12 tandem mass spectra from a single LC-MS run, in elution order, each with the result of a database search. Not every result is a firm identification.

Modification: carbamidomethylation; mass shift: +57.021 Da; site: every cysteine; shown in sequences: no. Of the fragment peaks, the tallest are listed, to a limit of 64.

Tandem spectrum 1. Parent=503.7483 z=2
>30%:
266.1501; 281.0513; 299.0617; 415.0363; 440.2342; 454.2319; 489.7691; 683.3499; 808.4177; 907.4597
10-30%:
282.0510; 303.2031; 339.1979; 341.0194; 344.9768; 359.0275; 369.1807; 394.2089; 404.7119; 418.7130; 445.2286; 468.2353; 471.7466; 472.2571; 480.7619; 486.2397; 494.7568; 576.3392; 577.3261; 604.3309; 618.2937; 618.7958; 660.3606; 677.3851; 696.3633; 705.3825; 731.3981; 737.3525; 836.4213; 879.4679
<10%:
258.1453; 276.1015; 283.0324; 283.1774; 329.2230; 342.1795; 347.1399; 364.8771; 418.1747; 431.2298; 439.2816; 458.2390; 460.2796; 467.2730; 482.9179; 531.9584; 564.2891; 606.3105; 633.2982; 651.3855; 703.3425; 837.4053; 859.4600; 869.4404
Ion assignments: {"y4": 460.2796, "y6": 660.3606, "y7": 731.3981, "y8": 859.4600, "b2": 276.1015, "b3": 347.1399, "b4": 418.1747}
Top candidate: M(ox)QAAEELAK
Probability correct: 70%
Precursor neutral mass: 1005.482 Da

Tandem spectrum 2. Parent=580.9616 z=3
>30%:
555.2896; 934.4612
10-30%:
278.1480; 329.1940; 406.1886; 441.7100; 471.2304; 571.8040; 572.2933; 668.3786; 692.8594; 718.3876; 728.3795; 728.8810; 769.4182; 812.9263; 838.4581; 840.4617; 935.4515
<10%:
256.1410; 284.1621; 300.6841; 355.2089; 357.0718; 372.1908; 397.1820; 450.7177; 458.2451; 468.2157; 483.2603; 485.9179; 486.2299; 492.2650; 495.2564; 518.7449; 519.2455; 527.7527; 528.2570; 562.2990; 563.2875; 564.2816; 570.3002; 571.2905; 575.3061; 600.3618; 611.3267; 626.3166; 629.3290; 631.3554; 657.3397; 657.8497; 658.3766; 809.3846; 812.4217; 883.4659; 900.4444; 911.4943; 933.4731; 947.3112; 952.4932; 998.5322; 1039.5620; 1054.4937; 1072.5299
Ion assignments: {"y3": 329.1940, "y5": 555.2896, "y5(2+)": 278.1480, "y6": 668.3786, "y7": 769.4182, "y8": 840.4617, "y9": 911.4943, "y10": 998.5322, "b4": 471.2304, "b9(2+)": 450.7177, "b10(2+)": 486.2299, "y13-H2O(2+)": 626.3166, "b8-H2O(2+)": 406.1886, "b9-H2O(2+)": 441.7100, "b11-H2O": 1054.4937, "b11-H2O(2+)": 527.7527, "b11-H2O(2+) iso1": 528.2570}
Top candidate: NNKNPSSSAATLPEGPR as its M+1 isotope
Probability correct: 99%
Elemental formula: C71H118N24O27
Precursor neutral mass: 1739.863 Da (M+1 peak)

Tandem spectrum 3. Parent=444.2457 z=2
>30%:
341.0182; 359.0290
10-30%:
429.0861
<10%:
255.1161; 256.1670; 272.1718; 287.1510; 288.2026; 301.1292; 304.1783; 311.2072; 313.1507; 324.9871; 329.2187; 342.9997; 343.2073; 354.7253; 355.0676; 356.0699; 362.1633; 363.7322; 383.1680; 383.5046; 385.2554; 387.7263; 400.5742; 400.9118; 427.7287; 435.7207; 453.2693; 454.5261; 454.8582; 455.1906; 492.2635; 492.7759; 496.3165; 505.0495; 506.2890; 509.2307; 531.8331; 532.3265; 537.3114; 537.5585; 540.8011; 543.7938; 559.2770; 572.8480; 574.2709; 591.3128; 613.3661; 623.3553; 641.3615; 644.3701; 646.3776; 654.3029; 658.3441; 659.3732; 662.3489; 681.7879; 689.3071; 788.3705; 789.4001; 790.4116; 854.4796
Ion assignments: {"y5": 559.2770, "y6": 658.3441, "b3": 329.2187, "b6": 641.3615, "b3-H2O": 311.2072, "b5-NH3": 537.3114, "b6-H2O": 623.3553, "a6": 613.3661}
Top candidate: TKVPQSLD
Probability correct: 55%
Precursor neutral mass: 886.477 Da

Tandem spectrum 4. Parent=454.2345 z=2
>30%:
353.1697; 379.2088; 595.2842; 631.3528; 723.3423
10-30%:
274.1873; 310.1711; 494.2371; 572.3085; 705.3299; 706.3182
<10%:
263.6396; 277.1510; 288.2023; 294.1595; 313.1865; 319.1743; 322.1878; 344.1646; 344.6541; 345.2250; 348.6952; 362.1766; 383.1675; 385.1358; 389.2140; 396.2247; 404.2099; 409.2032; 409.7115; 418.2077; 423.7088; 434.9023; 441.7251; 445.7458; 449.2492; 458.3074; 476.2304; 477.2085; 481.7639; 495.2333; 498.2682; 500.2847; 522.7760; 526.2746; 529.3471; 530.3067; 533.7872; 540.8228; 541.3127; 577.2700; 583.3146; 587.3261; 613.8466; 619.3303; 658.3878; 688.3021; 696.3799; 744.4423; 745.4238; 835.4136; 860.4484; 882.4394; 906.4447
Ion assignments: {"y2": 322.1878, "y3": 379.2088, "y4": 494.2371, "y5": 595.2842, "y6": 723.3423, "y6(2+)": 362.1766, "b3": 313.1865, "y4-H2O": 476.2304, "y4-NH3": 477.2085, "y5-H2O": 577.2700, "y6-H2O": 705.3299, "y6-NH3": 706.3182, "y6-H2O(2+)": 353.1697, "y7-H2O(2+)": 409.7115, "b4-H2O": 396.2247}
Top candidate: AIQTDGFR
Probability correct: 99%
Elemental formula: C39H62N12O13
Precursor mass error: -1.6 ppm
Precursor neutral mass: 906.454 Da

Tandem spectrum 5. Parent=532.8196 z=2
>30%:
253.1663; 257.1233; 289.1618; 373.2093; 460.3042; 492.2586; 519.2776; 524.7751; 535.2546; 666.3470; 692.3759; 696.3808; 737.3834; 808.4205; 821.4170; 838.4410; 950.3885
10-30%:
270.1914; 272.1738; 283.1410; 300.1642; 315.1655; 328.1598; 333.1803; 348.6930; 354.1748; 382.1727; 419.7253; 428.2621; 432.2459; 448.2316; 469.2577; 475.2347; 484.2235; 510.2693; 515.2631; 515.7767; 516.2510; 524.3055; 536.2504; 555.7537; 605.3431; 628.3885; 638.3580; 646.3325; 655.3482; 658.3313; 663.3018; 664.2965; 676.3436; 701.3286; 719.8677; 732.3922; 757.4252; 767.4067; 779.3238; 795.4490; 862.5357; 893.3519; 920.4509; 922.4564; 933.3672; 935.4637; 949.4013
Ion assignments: {"y6(2+)": 300.1642, "y7": 696.3808, "y7(2+)": 348.6930, "y8": 795.4490, "b2": 270.1914, "b2-NH3": 253.1663, "prec-NH3(2+)": 524.3055}
Top candidate: LRVPGGPNVR
Probability correct: 55%
Precursor neutral mass: 1063.625 Da

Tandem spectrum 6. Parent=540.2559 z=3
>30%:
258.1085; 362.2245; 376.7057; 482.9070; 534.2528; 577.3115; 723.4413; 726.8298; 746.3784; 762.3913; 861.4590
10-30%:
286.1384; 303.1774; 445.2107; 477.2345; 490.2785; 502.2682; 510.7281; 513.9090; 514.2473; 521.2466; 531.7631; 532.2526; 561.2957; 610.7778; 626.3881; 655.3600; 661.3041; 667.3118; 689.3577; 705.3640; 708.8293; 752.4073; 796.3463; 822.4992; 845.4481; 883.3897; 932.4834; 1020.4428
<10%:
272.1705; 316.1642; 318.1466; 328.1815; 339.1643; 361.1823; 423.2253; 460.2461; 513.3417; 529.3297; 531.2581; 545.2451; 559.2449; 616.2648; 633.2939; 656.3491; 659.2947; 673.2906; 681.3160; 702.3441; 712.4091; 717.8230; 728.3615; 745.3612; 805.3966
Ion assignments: none made
Top candidate: unknown
Precursor neutral mass: 1617.746 Da

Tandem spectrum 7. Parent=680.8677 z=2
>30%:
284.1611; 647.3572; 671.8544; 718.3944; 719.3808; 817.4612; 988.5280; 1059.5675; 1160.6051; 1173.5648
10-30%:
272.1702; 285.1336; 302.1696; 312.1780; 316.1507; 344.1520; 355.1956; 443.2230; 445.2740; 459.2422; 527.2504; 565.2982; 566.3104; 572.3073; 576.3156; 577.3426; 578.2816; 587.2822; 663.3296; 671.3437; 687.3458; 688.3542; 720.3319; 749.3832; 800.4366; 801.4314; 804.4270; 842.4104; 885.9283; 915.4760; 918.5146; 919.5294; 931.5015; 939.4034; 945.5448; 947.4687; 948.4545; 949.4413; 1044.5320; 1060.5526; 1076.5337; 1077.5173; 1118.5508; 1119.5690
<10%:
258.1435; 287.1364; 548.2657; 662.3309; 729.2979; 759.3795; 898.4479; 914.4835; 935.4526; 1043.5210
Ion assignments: {"y5": 445.2740, "y6": 576.3156, "y7": 647.3572, "y8": 718.3944, "y9": 817.4612, "y10": 931.5015, "y11": 988.5280, "y12": 1059.5675, "y13": 1160.6051, "b3": 302.1696, "y9-NH3": 800.4366, "y10-NH3": 914.4835, "b3-H2O": 284.1611, "b4-H2O": 355.1956, "b6-NH3": 527.2504, "b10-H2O": 898.4479, "prec-H2O(2+)": 671.8544}
Top candidate: SLTAGNVAAMGGLAK
Probability correct: 99%
Elemental formula: C57H101N17O19S
Precursor mass error: +2.1 ppm
Precursor neutral mass: 1359.721 Da

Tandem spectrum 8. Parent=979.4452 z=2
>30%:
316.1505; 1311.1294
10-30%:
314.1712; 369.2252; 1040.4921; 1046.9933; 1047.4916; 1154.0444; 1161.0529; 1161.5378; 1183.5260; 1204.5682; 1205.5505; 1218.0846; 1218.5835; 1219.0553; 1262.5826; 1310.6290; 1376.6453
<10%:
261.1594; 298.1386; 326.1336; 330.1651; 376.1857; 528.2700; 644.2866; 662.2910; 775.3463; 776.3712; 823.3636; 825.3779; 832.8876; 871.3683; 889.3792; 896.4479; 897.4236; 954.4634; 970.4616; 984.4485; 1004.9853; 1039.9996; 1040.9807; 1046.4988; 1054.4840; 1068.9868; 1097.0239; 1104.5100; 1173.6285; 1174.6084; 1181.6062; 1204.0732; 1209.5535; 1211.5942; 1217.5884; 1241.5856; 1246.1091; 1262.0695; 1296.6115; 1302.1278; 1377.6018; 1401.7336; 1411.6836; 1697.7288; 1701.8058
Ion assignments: {"y6": 825.3779, "y8": 1054.4840, "y9": 1183.5260, "y10": 1296.6115, "y14": 1697.7288, "b2": 261.1594, "b3": 376.1857, "b14-H2O(2+)": 823.3636}
Top candidate: FLDGDNIETQYHETIY
Probability correct: 90%
Elemental formula: C88H124N20O31
Precursor mass error: +0.9 ppm
Precursor neutral mass: 1956.876 Da

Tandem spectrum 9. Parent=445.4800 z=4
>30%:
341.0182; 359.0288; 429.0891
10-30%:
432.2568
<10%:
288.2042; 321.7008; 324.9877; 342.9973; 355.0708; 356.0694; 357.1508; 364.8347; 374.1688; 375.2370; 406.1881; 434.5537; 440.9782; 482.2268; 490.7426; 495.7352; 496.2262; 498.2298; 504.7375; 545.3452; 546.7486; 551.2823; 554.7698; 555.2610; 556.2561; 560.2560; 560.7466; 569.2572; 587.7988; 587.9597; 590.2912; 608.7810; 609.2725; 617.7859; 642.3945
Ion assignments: {"y2": 288.2042, "y3": 375.2370, "y4": 432.2568, "y5": 545.3452, "y6": 642.3945, "y6(2+)": 321.7008, "y9(2+)": 498.2298, "y10(2+)": 554.7698, "y11(2+)": 590.2912, "b4": 374.1688, "prec-H2O(4+)": 440.9782}
Top candidate: QSGTLLALGEEPIGSLR + a calcium ion in place of two protons (+37.947 Da) (site open)
Probability correct: 40%
Precursor neutral mass: 1777.891 Da

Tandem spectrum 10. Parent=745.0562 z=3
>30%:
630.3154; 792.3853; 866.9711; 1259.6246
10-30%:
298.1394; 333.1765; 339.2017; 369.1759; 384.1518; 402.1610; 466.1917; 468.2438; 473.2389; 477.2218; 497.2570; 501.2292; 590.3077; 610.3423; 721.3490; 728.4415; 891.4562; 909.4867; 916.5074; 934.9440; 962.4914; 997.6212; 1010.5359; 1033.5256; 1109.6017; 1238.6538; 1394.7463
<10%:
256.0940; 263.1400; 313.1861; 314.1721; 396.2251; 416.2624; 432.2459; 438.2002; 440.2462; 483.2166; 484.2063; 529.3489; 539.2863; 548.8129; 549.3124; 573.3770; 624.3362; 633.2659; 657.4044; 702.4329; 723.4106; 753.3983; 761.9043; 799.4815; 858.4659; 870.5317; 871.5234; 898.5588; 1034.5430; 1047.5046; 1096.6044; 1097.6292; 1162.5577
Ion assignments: {"y5": 497.2570, "y6": 610.3423, "y9": 909.4867, "y10": 1010.5359, "y11": 1109.6017, "y12": 1238.6538, "y14": 1394.7463, "y15(2+)": 761.9043, "y17(2+)": 866.9711, "y18(2+)": 916.5074, "b4": 402.1610, "b5": 501.2292, "y15-NH3(2+)": 753.3983, "y17-NH3(2+)": 858.4659, "b3-H2O": 256.0940, "b4-H2O": 384.1518, "b5-H2O": 483.2166, "b5-NH3": 484.2063, "a5": 473.2389, "int. PLQ": 339.2017, "int. PLQG": 396.2251, "int. PLQGVE": 624.3362}
Top candidate: N(deam)GTQVPLQGVEVTGELLGGHAR
Probability correct: 85%
Elemental formula: C95H157N29O33
Precursor mass error: -1.4 ppm
Precursor neutral mass: 2232.147 Da

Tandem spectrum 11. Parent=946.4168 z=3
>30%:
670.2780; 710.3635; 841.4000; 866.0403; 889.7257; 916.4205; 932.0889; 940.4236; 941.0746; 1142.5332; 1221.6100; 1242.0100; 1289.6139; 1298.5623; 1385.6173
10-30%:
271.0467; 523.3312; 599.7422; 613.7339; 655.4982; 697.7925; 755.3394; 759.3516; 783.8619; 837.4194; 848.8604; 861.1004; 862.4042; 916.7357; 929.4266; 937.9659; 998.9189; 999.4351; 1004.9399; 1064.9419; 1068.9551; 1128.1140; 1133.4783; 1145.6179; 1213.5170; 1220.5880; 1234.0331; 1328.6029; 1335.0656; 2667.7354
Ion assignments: none made
Top candidate: no reliable match
Precursor neutral mass: 2836.229 Da

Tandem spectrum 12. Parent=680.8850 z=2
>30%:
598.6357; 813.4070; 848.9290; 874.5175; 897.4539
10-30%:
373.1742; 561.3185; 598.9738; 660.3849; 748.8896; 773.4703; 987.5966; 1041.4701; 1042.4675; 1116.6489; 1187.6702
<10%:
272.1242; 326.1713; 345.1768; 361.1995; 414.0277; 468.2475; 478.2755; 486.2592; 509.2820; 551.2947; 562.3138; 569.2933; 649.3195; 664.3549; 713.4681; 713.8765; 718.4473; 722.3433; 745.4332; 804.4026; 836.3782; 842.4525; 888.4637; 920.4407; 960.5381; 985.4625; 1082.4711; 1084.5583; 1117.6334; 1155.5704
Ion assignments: {"y2": 361.1995, "y4": 561.3185, "y5": 660.3849, "y6": 773.4703, "y7": 874.5175, "y8": 987.5966, "y9": 1116.6489, "y10": 1187.6702, "b4": 373.1742, "b5": 486.2592, "b5-H2O": 468.2475, "b6-H2O": 569.2933, "a4": 345.1768, "int. AAE": 272.1242}
Top candidate: TAAELTLVSLWR as its M+1 isotope
Probability correct: 65%
Not ruled out: TAAELTLVSIWR as its M+1 isotope (prob. 35%)
Precursor neutral mass: 1359.755 Da (M+1 peak)

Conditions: The biological material was derived from Myxococcus xanthus DK 1622. The study asks how the phosphorylated single-domain response regulator EpsW activates exopolysaccharide biosynthesis in Myxococcus xanthus. It compares whole-cell proteomes of an epsW deletion mutant and wild type, and uses MiniTurbo proximity labelling (mTurbo-EpsW versus an sfGFP-mTurbo control) in wild type, difE and difD difG mutant backgrounds to find EpsW interaction partners. Conditions of this sample: strain: DK1622 background; material: cells. The peptides result from digestion with trypsin. The peptide ions were fragmented by HCD; the mass spectrometer was Orbitrap Exploris 480.